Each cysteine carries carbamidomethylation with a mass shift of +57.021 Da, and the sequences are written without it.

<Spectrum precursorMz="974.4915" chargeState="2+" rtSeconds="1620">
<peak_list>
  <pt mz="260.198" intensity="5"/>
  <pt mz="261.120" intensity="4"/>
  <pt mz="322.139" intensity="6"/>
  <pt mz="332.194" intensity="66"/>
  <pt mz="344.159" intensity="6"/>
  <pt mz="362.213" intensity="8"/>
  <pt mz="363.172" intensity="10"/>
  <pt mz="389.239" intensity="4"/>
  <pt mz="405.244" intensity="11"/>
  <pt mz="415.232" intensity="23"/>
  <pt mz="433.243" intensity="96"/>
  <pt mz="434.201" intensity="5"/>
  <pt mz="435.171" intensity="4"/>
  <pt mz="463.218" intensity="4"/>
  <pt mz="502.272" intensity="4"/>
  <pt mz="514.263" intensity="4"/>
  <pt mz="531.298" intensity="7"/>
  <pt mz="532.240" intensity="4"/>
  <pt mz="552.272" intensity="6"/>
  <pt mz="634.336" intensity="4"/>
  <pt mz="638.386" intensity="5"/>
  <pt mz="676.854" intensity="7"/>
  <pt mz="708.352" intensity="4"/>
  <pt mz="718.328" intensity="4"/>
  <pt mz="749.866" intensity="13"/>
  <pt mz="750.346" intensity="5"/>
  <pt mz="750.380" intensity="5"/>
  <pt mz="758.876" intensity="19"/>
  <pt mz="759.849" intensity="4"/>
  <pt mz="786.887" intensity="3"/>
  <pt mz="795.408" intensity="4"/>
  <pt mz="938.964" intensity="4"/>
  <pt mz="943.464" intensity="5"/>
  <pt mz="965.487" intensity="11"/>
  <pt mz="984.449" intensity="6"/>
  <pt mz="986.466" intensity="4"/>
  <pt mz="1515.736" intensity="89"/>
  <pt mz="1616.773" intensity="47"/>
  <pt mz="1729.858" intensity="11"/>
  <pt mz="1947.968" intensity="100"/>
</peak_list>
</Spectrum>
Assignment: AFITPYTGIEFMTSELK (confidence 90%)
Calculated monoisotopic mass: 1946.9700 Da; Precursor error: -0.8 ppm; Share of listed intensity explained: 80%; Protein: Outer membrane autotransporter barrel domain protein (Amuc_0687, B2UPY9); Residues: 907-923; Organism: Akkermansia muciniphila; Precursor neutral mass: 1946.968 Da
Matched peaks: 1947.968 precursor+; 433.243 b4+; 1515.736 y13+; 332.194 b3+; 1616.773 y14+; 415.232 b4-H2O+; 749.866 y13-NH3++; 405.244 a4+; 1729.858 y15+; 965.487 precursor-H2O++; 984.449 y8+; 322.139 YTG internal; 260.198 y2+; 708.352 y6+; 463.218 TPYT internal; 938.964 y16++; 261.120 PY internal; 389.239 y3+

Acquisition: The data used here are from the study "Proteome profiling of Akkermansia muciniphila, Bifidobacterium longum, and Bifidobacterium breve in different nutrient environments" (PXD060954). Sample source (organism): Akkermansia muciniphila ATCC BAA-835. Sample details: strain: ATCC BAA-835; treatment: monoculture; medium: BHI base medium; material: cell pellet; time: 24 h. Proteins were digested with trypsin. Spectrometer: timsTOF Pro.